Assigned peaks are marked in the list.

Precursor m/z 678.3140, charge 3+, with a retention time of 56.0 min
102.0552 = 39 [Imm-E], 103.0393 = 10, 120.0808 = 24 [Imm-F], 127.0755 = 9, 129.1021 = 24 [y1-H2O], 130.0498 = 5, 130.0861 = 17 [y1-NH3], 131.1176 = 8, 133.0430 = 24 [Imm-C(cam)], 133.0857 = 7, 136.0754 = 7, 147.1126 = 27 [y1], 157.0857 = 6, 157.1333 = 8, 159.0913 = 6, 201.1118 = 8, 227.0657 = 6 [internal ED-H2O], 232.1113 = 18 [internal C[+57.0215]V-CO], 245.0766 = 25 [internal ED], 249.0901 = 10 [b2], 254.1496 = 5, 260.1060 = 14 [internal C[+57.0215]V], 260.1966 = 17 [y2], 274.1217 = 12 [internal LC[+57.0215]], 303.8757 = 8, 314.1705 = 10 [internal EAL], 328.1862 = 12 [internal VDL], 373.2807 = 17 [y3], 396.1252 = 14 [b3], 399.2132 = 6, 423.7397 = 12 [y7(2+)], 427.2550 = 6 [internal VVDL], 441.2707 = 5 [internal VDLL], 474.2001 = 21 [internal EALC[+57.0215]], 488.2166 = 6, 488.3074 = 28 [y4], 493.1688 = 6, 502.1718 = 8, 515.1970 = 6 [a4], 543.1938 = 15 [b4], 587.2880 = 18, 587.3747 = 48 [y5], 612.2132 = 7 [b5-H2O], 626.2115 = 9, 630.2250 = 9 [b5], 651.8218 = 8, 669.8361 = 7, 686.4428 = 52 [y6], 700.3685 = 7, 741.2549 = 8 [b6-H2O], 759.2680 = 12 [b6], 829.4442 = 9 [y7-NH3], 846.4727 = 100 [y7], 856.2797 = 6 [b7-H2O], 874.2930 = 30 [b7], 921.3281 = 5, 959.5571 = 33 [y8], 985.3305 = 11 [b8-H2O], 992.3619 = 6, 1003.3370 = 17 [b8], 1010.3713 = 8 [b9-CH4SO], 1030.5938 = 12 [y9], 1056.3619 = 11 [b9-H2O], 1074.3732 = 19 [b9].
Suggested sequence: TM[+15.9949]M[+15.9949]FSEDEALC[+57.0215]VVDLLK [confident]
Modified residues: oxidation on M2, oxidation on M3 and carbamidomethylation on C11; Elemental formula: C86H141N19O31S3; Calculated mass: 2031.9203 Da; Matched intensity: 82%; Backbone bonds with an ion: 15 of 16; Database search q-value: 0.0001; Precursor neutral mass: 2031.920 Da; Stretches of unproven order: T1-M2

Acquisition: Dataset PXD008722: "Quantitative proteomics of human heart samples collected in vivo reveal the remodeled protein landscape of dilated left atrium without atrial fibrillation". Sample species: Homo sapiens. Experimental condition: material: right atrium biopsy; clinical group: mitral valve regurgitation; fraction: 10. Digestion protease: trypsin. The instrument was Q Exactive, and the fragmentation method was HCD.